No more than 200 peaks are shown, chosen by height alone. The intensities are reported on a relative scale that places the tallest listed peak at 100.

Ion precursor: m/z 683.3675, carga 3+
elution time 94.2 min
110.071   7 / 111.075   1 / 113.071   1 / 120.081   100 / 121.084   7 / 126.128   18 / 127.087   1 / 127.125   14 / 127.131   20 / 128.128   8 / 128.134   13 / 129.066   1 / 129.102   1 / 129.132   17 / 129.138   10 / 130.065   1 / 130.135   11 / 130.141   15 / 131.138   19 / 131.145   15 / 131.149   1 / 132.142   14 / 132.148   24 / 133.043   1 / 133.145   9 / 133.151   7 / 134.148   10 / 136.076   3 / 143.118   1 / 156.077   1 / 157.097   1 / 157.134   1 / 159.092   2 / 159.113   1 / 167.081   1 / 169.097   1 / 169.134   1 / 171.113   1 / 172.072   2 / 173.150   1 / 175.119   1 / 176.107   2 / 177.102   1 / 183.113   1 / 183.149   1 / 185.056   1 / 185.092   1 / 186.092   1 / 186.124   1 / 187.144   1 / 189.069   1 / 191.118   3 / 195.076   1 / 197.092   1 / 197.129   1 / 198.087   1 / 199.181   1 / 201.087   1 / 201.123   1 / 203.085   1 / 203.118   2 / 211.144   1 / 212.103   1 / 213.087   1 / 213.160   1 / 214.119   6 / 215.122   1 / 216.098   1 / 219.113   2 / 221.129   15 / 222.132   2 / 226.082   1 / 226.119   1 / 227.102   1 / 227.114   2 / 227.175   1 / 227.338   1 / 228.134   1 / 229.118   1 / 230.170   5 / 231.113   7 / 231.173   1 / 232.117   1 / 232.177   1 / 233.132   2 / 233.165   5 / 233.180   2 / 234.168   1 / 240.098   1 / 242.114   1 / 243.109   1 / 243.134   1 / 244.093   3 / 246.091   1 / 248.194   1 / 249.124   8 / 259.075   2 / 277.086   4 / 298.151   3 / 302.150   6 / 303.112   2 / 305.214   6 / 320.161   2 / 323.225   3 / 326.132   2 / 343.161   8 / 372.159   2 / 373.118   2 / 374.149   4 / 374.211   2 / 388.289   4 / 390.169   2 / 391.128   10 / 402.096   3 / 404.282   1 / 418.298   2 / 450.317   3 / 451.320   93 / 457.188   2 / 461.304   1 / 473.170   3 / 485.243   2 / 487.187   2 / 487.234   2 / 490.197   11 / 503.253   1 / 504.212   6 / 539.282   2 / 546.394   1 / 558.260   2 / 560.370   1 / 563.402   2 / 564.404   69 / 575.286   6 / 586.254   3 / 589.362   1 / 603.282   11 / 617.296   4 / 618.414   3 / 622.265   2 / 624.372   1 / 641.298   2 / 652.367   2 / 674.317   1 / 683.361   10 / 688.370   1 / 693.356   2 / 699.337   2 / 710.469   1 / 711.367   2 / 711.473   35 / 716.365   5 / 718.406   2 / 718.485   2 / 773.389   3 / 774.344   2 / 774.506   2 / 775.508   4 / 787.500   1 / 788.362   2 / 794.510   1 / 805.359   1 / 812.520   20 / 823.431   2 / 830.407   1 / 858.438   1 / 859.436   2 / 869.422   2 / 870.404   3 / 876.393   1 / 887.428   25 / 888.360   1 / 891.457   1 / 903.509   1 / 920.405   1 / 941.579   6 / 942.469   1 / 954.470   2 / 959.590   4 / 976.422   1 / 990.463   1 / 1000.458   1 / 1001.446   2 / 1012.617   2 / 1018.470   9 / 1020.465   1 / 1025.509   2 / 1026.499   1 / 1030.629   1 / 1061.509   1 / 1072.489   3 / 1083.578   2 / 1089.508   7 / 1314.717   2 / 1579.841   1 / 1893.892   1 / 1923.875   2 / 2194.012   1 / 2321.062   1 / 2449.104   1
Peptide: VNEM[Oxidation]IIGGGMAFTFLK[TMTpro]
Posterior probability: 0.99
Mods: oxidation on M4 and a TMTpro tag on K16
Elemental formula: C87[13C]7H151N19[15N]2O25S2
Theoretical neutral mass: 2047.0807 Da
Bonds covered: 14 of 15
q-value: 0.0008
Residues the ladder does not order: V1-N2
Identified fragments: imm(F) at 120.081, y1 at 451.320, y2 at 564.404, y3 at 711.473, b9 at 887.428, tag reporter at 132.148, tag reporter at 127.131, y4 at 812.520, tag reporter at 131.138, tag reporter at 126.128, tag reporter at 129.132, tag reporter at 131.145, tag reporter at 130.141, FT-CO internal at 221.129, tag reporter at 127.125, tag reporter at 132.142, tag reporter at 128.134, tag reporter at 130.135, b4 at 490.197, b5 at 603.282, tag reporter at 134.148, tag reporter at 129.138, NEM[Oxidation] internal at 391.128, tag reporter at 133.145, b10 at 1018.470, tag reporter at 128.128, FT internal at 249.124, b3 at 343.161, tag reporter at 133.151, FT-H2O internal at 231.113, b11 at 1089.508, imm(F) isotope at 121.084, y5-H2O at 941.579, NEM[Oxidation]I internal at 504.212, b2 at 214.119, tag ion at 305.214, AFT-H2O internal at 302.150, a5 at 575.286, b6 at 716.365, y5 at 959.590, EM[Oxidation] internal at 277.086, b9-NH3 at 870.404, NE internal at 244.093, AF-CO internal at 191.118, b4-NH3 at 473.170, b7 at 773.389, b5-NH3 at 586.254, b11-NH3 at 1072.489, a9 at 859.436, EM[Oxidation]-H2O internal at 259.075, b6-NH3 at 699.337, b6-CH4SO at 652.367, EM[Oxidation]I internal at 390.169, y6-H2O at 1012.617, EM[Oxidation]I-H2O internal at 372.159, AFT internal at 320.161, b10-NH3 at 1001.446, b9-H2O at 869.422, b3-NH3 at 326.132, y10-H2O at 1314.717, b11-CH4SO at 1025.509, FT-CO internal isotope at 222.132, M[Oxidation]II internal at 374.211, b9-CH4SO at 823.431, GGG internal at 172.072, GGGM internal at 303.112, NEM[Oxidation]-H2O internal at 373.118, b10-CH4SO at 954.470, b5-CH4SO at 539.282, AF internal at 219.113, a6 at 688.370, y6 at 1030.629, b8 at 830.407, EM[Oxidation]II internal at 503.253, b2-NH3 at 197.092, a11 at 1061.509, y4-H2O at 794.510, y2-H2O at 546.394, II internal at 227.175, GGM internal at 246.091, a2 at 186.124, IGG internal at 228.134, II-CO internal at 199.181, FT-H2O internal isotope at 232.117, NE-H2O internal at 226.082, b10-H2O at 1000.458, MA internal at 203.085, NE-CO internal at 216.098, GM internal at 189.069, tag reporter at 131.149, b2 isotope at 215.122, IG internal at 171.113, IG-CO internal at 143.118

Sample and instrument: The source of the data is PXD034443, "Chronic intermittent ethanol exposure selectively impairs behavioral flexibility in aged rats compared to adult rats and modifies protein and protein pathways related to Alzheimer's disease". Organism: Rattus norvegicus. Recorded for this sample: material: hippocampus; time: young adult (8 weeks old at start); tmt mix: ethanol gavage and water gavage rats; fraction: 11. Proteolysis was carried out with trypsin. For these measurements the instrument was Q Exactive HF.